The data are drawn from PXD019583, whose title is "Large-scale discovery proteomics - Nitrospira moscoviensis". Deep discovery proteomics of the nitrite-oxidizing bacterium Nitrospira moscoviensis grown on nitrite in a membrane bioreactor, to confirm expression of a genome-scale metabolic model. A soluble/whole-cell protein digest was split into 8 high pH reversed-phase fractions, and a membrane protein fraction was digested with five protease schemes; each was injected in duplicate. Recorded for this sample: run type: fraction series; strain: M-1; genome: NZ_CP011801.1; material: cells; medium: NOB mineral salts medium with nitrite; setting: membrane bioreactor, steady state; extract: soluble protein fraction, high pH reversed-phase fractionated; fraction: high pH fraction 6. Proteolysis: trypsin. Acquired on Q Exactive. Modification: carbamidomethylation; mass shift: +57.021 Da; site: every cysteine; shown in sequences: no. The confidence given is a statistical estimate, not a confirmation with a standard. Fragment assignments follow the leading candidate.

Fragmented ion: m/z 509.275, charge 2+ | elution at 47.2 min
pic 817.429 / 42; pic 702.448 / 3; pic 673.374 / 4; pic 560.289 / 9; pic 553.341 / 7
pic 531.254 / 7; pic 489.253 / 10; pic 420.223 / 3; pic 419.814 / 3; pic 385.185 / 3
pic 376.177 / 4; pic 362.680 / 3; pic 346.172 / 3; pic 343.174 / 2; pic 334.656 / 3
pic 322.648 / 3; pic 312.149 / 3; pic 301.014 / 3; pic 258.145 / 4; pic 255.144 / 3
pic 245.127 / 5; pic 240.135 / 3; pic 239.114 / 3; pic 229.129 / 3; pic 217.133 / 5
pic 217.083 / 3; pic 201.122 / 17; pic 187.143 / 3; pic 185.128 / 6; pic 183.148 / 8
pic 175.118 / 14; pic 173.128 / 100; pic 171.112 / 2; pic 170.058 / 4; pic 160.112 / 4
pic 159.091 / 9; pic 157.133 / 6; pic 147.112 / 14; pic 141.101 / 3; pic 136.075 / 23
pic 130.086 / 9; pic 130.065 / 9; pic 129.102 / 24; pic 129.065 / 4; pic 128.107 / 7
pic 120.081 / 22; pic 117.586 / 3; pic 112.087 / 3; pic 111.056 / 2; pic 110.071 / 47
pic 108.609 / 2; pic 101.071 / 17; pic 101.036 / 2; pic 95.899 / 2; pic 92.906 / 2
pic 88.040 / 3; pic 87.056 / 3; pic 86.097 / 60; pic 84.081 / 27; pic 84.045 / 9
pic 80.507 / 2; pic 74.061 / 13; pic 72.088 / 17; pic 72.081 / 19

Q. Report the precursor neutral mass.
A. That works out to 1016.535 Da: (m/z − 1.00728) × 2.

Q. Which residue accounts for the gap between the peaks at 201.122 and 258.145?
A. Gap: 57.023 | Match: glycine (G) | Residue mass: 57.021

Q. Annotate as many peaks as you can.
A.
72.08 → imm V
74.06 → a1
86.10 → imm L/I
101.07 → int AG-CO
112.09 → imm R-NH3
129.07 → int AG
157.13 → int LA-CO
159.09 → imm W
173.13 → a2
175.12 → y1
185.13 → int LA
201.12 → b2
229.13 → y2-NH3
240.14 → b3-H2O
258.15 → b3
489.25 → y4
560.29 → y5
673.37 → y6
817.43 → y8

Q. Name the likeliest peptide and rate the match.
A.
1) TVGSLAGWAR | 99%

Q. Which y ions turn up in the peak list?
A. y1, y4, y5, y6 and y8.

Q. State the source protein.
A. Release factor glutamine methyltransferase (prmC, A0A0K2G9H8), residues 11 to 20.